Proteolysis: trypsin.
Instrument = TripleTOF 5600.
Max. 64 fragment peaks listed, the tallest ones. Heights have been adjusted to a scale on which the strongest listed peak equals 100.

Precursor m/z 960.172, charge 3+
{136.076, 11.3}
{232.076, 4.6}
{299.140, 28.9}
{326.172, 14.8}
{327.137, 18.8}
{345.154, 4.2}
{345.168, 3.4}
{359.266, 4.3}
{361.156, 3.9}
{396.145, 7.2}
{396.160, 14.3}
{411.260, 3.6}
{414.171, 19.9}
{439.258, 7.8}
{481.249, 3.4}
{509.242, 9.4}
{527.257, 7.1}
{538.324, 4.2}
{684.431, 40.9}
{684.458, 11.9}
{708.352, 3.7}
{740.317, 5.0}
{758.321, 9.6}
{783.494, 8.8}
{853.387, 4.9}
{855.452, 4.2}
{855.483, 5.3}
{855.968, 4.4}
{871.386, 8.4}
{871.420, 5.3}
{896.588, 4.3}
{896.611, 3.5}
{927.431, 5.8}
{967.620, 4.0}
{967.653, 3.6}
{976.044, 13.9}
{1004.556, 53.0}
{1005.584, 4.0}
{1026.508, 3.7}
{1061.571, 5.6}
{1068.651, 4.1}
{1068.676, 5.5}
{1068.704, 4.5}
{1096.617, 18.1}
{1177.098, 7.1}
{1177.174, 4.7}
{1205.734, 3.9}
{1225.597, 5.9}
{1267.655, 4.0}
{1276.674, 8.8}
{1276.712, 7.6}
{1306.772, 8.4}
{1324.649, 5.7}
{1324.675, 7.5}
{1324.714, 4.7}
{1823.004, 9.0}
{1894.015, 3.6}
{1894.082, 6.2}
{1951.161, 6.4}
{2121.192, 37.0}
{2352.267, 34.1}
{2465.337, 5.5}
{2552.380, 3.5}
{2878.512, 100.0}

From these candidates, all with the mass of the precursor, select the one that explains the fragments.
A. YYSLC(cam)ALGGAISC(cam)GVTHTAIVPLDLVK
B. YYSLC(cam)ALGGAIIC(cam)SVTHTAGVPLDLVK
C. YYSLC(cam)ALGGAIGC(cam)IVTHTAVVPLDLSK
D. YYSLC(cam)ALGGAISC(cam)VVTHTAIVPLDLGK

Choose A, YYSLC(cam)ALGGAISC(cam)GVTHTAIVPLDLVK. Matching b and y ions: 23 for A, 19 for B, 16 for C and 16 for D.

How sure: almost certain
Peaks accounted for: 136.076 -> immonium Y, 232.076 -> int(C(cam)A), 299.140 -> a2+, 326.172 -> int(PLD), 327.137 -> b2+, 359.266 -> y3+, 361.156 -> int(SLC(cam)), 396.160 -> b3-H2O+, 414.171 -> b3+, 439.258 -> int(PLDL), 509.242 -> b4-H2O+, 527.257 -> b4+, 538.324 -> int(PLDLV), 684.431 -> y6+, 740.317 -> b6-H2O+, 758.321 -> b6+, 783.494 -> y7+, 853.387 -> b7-H2O+, 855.452 -> y16++, 871.420 -> b7+, 896.588 -> y8+, 967.620 -> y9+, 976.044 -> y19++, 1004.556 -> y20++, 1068.676 -> y10+, 1096.617 -> y22++, 1205.734 -> y11+, 1276.674 -> y25++, 1306.772 -> y12+, 1823.004 -> y17+, 1894.015 -> y18+, 2121.192 -> y21+, 2352.267 -> y23+, 2465.337 -> y24+, 2552.380 -> y25+, 2878.512 -> parent+